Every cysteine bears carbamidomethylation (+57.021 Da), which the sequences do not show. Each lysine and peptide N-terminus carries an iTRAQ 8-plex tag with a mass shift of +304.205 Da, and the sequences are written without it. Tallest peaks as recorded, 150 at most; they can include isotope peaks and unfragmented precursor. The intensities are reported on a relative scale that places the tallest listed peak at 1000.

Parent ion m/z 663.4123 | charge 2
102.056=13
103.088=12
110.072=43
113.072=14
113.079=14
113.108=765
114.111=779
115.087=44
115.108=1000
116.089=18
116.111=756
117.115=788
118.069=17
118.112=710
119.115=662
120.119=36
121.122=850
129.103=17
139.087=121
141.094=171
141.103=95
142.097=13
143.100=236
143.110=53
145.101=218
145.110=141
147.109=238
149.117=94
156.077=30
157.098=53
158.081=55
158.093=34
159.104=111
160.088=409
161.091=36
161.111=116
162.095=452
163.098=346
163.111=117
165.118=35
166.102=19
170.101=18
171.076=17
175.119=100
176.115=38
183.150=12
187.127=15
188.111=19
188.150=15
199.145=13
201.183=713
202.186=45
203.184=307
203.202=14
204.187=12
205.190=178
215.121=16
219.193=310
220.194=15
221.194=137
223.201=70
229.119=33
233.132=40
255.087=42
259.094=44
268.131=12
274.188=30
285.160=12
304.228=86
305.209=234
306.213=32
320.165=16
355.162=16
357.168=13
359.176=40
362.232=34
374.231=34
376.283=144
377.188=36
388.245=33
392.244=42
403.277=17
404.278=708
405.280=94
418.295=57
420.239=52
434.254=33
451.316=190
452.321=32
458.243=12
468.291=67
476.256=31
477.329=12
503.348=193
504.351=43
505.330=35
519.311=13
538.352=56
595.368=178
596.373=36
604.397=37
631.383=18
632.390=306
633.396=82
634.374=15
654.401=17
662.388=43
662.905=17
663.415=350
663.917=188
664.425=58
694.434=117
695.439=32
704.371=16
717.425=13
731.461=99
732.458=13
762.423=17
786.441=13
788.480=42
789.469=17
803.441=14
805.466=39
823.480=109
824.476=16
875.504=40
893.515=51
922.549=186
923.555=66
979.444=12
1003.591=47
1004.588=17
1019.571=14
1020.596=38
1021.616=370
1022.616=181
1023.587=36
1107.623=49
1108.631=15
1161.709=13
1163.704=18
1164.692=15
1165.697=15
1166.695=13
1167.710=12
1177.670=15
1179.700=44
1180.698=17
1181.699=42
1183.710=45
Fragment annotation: immonium E 102.056 | tag reporter 113.108 | tag reporter 114.111 | tag reporter 115.108 | tag reporter 116.111 | tag reporter 117.115 | tag reporter 118.112 | tag reporter 119.115 | tag reporter 120.119 | tag reporter 121.122 | a1 376.283 | b1 404.278 | b1 13C 405.280 | y1 451.316 | y1 13C 452.321 | b2 503.348 | b2 13C 504.351 | y2 538.352 | y3 595.368 | y3 13C 596.373 | a3 604.397 | b3 632.390 | b3 13C 633.396 | parent-18^2 654.401 | parent^2 663.415 | parent^2 13C 663.917 | parent^2 13C2 664.425 | y4 694.434 | y4 13C 695.439 | b4 731.461 | b4 13C 732.458 | b5 788.480 | y5-18 805.466 | y5 823.480 | b6 875.504 | y6 922.549 | y6 13C 923.555
Likeliest peptide: VVEVGSK
Match confidence: secure
Modified residues: only the fixed ones; Calculated mass: 1324.8176 Da; Cleavages seen: 6 of 6; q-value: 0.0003; From protein: Pyruvate kinase PKM (PKM, P14618); Location: 167-173; Taxon: Homo sapiens

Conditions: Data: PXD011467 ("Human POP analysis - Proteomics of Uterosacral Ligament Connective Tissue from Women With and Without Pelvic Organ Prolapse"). The origin of the sample is Homo sapiens. Sample details: material: uterosacral ligament connective tissue. Cleavage enzyme: trypsin. Mass spectrometer used: Q Exactive.